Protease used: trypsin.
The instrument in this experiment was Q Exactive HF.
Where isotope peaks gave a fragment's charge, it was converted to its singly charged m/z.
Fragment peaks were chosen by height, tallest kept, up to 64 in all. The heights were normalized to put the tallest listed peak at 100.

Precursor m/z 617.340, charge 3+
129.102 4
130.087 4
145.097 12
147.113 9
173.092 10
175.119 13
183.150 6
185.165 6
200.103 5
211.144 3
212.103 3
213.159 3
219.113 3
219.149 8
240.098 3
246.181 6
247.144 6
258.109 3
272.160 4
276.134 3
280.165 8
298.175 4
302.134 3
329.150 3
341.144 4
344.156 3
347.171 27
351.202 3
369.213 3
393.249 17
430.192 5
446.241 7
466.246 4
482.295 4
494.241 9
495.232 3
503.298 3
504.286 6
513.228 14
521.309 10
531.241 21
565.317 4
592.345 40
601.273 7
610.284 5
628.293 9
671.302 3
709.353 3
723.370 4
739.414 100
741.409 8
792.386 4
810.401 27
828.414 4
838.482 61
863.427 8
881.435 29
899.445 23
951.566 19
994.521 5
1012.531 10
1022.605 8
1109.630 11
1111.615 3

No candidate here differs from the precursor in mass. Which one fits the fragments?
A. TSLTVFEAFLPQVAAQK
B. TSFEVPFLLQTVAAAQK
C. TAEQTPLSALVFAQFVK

The answer is C. Tally of matched b and y ions: 1 for A, 1 for B and 18 for C.

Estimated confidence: 0.99
Labelled peaks: 147.113: y1 | 246.181: y2 | 393.249: y3 | 521.309: y4 | 592.345: y5 | 739.414: y6 | 838.482: y7 | 951.566: y8 | 1022.605: y9 | 1109.630: y10 | 173.092: b2 | 302.134: b3 | 430.192: b4 | 531.241: b5 | 628.293: b6 | 828.414: b8 | 899.445: b9 | 1012.531: b10 | 129.102: y1-H2O | 130.087: y1-NH3 | 503.298: y4-H2O | 504.286: y4-NH3 | 513.228: b5-H2O | 610.284: b6-H2O | 723.370: b7-H2O | 810.401: b8-H2O | 881.435: b9-H2O | 994.521: b10-H2O | 145.097: a2 | 183.150: int. PL-CO | 185.165: int. LV-CO | 200.103: int. AQ | 211.144: int. PL | 213.159: int. LV | 219.113: int. FA | 219.149: int. VF-CO | 240.098: int. EQ-H2O | 247.144: int. VF | 258.109: int. EQ | 272.160: int. LSA | 276.134: int. QF | 280.165: int. PLS-H2O | 298.175: int. PLS | 347.171: int. FAQ | 369.213: int. PLSA | 446.241: int. VFAQ | 482.295: int. PLSAL | 494.241: int. FAQF